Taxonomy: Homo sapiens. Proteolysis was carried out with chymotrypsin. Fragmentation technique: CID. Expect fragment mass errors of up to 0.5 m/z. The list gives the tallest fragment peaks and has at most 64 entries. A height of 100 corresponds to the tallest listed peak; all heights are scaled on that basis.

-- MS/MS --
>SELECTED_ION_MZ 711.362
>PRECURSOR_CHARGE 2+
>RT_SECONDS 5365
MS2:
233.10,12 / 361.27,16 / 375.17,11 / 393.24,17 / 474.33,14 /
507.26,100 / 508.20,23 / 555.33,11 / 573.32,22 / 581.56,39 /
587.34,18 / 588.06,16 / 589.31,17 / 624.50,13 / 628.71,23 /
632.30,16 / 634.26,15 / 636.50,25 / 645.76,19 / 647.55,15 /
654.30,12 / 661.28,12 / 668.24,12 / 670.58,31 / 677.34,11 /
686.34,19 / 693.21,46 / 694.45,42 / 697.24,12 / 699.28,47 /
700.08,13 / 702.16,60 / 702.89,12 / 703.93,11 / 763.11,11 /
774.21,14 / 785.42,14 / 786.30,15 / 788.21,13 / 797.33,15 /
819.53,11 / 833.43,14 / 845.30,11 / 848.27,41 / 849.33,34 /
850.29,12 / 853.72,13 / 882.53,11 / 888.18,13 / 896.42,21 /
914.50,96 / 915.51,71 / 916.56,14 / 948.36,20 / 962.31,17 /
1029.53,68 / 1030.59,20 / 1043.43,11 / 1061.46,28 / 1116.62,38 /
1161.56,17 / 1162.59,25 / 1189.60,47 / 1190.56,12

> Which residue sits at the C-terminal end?
That is leucine or isoleucine (L/I).

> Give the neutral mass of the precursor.
Mass (neutral) 1420.709 Da, computed as (m/z − 1.00728) × 2.

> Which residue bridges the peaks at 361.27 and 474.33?
The spacing of 113.06 matches leucine or isoleucine (L/I), whose residue mass is 113.08.

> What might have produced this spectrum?
TGFSPDVEDLKTL [highly likely, 95%]

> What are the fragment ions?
[(233.10, "y2"), (361.27, "y3"), (375.17, "b4-H2O"), (393.24, "b4"), (474.33, "y4"), (589.31, "y5"), (632.30, "y11(2+)"), (686.34, "b7-H2O"), (702.16, "precursor-H2O(2+)"), (833.43, "b8"), (948.36, "b9"), (1029.53, "y9"), (1030.59, "y9 13C"), (1043.43, "b10-H2O"), (1061.46, "b10"), (1116.62, "y10"), (1161.56, "a11"), (1189.60, "b11"), (1190.56, "b11 13C")]